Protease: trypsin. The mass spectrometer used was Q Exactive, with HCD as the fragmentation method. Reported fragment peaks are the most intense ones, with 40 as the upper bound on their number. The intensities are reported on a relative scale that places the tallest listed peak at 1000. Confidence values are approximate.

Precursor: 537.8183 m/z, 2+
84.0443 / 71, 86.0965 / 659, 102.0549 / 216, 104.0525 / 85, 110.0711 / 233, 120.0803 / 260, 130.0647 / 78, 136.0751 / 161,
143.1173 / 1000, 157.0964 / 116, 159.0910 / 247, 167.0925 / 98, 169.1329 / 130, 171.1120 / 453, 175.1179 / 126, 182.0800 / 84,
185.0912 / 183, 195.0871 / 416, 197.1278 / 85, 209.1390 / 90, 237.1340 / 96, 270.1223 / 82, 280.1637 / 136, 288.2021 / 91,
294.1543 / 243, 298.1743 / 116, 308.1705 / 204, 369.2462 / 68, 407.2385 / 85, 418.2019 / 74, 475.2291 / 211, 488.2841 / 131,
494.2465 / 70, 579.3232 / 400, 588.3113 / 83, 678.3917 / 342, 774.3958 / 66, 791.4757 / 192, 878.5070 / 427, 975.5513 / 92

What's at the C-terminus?
Arginine, written R.

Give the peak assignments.
86.0965 is immonium L/I, 878.5070 is y8, 579.3232 is y5, 678.3917 is y6, 120.0803 is immonium F, 791.4757 is y7, 280.1637 is PSL-H2O internal, 488.2841 is y9 2+, 169.1329 is a2, 175.1179 is y1, 298.1743 is PSL internal, 975.5513 is y9, 288.2021 is y2, 197.1278 is b2

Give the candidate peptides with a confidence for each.
VPSLVGSFIR
Est. probability: 99%
Also possible: none found

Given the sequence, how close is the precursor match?
Calculation gives m/z 537.8189, hence an error of -1.2 ppm.